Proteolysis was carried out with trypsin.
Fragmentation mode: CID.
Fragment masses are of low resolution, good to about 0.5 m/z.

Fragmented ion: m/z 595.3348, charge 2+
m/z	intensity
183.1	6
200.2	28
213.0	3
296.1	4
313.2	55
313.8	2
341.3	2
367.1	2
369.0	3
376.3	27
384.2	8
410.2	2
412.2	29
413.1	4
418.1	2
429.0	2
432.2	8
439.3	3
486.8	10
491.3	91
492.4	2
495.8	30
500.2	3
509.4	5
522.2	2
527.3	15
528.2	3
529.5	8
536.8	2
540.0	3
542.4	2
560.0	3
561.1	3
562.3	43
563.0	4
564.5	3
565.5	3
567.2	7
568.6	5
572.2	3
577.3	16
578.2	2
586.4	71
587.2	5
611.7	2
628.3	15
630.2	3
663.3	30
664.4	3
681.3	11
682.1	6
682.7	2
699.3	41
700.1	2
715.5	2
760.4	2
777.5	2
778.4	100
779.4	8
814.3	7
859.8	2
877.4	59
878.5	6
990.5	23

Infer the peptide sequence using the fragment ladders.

The precursor has m/z 595.3348 and charge 2+, which gives a neutral mass of 1188.655 Da.

y series, C-terminal residue first, counted from water plus a proton (19.018):
y1 376.3: +357.3 = K(+229.16)
y2 491.3: +115.0 = D
y3 562.3: +71.0 = A
y4 663.3: +101.0 = T
y5 778.4: +115.1 = D
y6 877.4: +99.0 = V
y7 990.5: +113.1 = L/I
Gap from the last y ion to MH+: 199.2 = a gap (could be A + Q, in either order)

Reading the b ions from the N-terminus, with a proton (1.007) as the start:
b2 200.2: +199.2 = a gap (could be A + Q, in either order)
b3 313.2: +113.0 = L/I
b4 412.2: +99.0 = V
b5 527.3: +115.1 = D
b6 628.3: +101.0 = T
b7 699.3: +71.0 = A
b8 814.3: +115.0 = D
(MH+ - H2O) less the final b ion: 357.4 = K(+229.16)

What the steps support is <gap 199.2>LVDTADK(tmt); they leave the rest open. Leu and Ile weigh the same, so both are written L.

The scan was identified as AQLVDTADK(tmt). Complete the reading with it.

The gap of 199.2 is AQ, calculated 199.096.
Whole peptide: calculated 1188.655 Da, measured 1188.655.

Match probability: 99%
Identified fragments:
376.3	y1
491.3	y2
562.3	y3
663.3	y4
778.4	y5
877.4	y6
439.3	y6++
990.5	y7
495.8	y7++
560.0	y8++
200.2	b2
313.2	b3
412.2	b4
527.3	b5
628.3	b6
699.3	b7
814.3	b8
760.4	y5-H2O
486.8	y7-H2O++
183.1	b2-NH3
296.1	b3-NH3
509.4	b5-H2O
681.3	b7-H2O
586.4	p-H2O++
413.1	b4 isotope
492.4	y2 isotope
528.2	b5 isotope
664.4	y4 isotope
779.4	y5 isotope
878.5	y6 isotope